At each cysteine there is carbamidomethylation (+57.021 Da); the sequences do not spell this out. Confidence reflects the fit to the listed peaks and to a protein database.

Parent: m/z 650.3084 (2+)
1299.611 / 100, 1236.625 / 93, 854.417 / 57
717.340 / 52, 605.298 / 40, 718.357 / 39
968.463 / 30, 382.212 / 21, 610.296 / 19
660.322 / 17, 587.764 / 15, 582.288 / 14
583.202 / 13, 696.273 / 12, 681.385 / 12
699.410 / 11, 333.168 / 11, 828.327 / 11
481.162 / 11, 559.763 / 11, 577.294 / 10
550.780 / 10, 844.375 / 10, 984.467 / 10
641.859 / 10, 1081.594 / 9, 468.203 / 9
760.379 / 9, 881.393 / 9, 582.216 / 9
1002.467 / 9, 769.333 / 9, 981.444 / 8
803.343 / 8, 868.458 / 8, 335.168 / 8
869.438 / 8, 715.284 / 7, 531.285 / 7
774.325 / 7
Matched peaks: 531.285 y4, 660.322 y5 +E, 717.340 y6 +G, 854.417 y7 +H, 968.463 y8 +N, 769.333 b7, 1299.611 p
Best match: M(+15.99)ALNHGEEQVR (almost certain)
Monoisotopic mass: 1298.6037 Da
Precursor mass error: -1.1 ppm
Share of listed intensity explained: 36%
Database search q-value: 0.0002
Source protein: Bisphosphoglycerate mutase (Bpgm, P15327)
Species: Mus musculus
Measured neutral mass: 1298.602 Da

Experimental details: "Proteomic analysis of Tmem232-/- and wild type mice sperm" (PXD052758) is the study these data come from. The sample was sourced from Mus musculus. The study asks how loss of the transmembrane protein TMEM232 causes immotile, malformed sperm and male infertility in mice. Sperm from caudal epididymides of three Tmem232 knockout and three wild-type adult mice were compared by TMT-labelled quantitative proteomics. Sample details: material: sperm from caudal epididymis; time: 8 weeks old; multiplexed genotypes: Tmem232 knockout and wild type. Enzymatic digestion was performed using trypsin. The data come from timsTOF Pro. These are deconvoluted peaks, so an ion of higher charge, the precursor included, can appear at its 1+ m/z.